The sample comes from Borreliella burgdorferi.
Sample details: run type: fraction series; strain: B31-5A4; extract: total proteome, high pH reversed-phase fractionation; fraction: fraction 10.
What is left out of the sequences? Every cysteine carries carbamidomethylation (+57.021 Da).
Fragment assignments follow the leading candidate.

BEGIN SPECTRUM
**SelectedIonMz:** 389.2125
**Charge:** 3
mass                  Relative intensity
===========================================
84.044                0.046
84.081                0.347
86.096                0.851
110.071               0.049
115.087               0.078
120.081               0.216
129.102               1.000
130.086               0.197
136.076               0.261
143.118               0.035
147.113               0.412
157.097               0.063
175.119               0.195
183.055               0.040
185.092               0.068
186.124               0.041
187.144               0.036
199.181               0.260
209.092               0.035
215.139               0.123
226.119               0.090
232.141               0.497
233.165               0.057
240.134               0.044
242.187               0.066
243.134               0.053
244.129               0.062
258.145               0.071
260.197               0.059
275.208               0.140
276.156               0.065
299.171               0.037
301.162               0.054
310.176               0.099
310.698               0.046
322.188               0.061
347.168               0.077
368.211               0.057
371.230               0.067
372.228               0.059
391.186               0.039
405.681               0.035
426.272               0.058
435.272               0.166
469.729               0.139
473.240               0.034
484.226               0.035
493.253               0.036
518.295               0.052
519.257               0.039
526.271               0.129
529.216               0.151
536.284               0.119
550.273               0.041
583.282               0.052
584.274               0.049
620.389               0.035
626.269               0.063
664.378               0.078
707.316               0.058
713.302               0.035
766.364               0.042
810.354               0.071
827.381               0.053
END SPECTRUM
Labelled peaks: 147.113 (y1 +K), 242.187 (b2 +KI), 518.295 (b4 +FE), 129.102 (y1-H2O), 130.086 (y1-NH3), 244.129 (y2-NH3), 371.230 (b3-H2O), 372.228 (b3-NH3), 186.124 (b3-H2O++), 240.134 (int. GLS-H2O), 258.145 (int. GLS), 84.044 (imm(E-H2O)), 84.081 (imm(K-NH3)), 86.096 (imm(L/I)), 120.081 (imm(F))
Best match: KIFEGLSENK via the M+1 peak - 0.50 or KIFEGLSEN[Deamidated]K - 0.40
The extra dalton could be deamidation or an isotope peak.